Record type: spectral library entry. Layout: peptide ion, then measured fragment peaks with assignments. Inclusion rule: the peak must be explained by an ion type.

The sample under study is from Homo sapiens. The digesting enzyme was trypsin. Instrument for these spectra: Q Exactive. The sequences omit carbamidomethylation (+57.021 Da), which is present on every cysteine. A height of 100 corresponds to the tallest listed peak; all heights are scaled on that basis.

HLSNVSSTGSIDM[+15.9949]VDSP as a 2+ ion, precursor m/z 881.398
BEGIN PEAKS
110.071 | 24% "immonium H"
116.071 | 100% "y1"
185.092 | 11% "y2-H2O"
203.066 | 19% "internal DS"
203.102 | 64% "y2"
215.103 | 6% "internal VD"
219.117 | 8% "internal M[+15.9949]V-CO"
223.155 | 17% "a2"
247.110 | 9% "internal M[+15.9949]V"
251.150 | 35% "b2"
263.069 | 42% "internal DM[+15.9949]"
300.118 | 20% "y3-H2O"
302.134 | 13% "internal VDS"
338.182 | 7% "b3"
362.138 | 21% "internal DM[+15.9949]V"
376.155 | 8% "internal IDM[+15.9949]"
452.224 | 11% "b4"
477.165 | 14% "internal DM[+15.9949]VD"
523.300 | 12% "a5"
551.294 | 46% "b5"
590.784 | 9% "b12-H2O 2+"
591.277 | 7% "b12-NH3 2+"
599.786 | 6% "b12 2+"
620.318 | 11% "b6-H2O"
638.326 | 21% "b6"
664.297 | 9% "b13-H2O 2+"
673.313 | 8% "b13 2+"
707.341 | 8% "b7-H2O"
725.355 | 14% "b7"
808.394 | 10% "b8-H2O"
826.406 | 16% "b8"
883.428 | 13% "b9"
952.450 | 16% "b10-H2O"
970.458 | 23% "b10"
1055.543 | 6% "a11"
1065.529 | 23% "b11-H2O"
1083.544 | 22% "b11"
1180.550 | 7% "b12-H2O"
1198.569 | 31% "b12"
1281.611 | 7% "b13-CH4SO"
1345.607 | 25% "b13"
1444.674 | 13% "b14"
1559.699 | 13% "b15"
END PEAKS
Reliability: near certain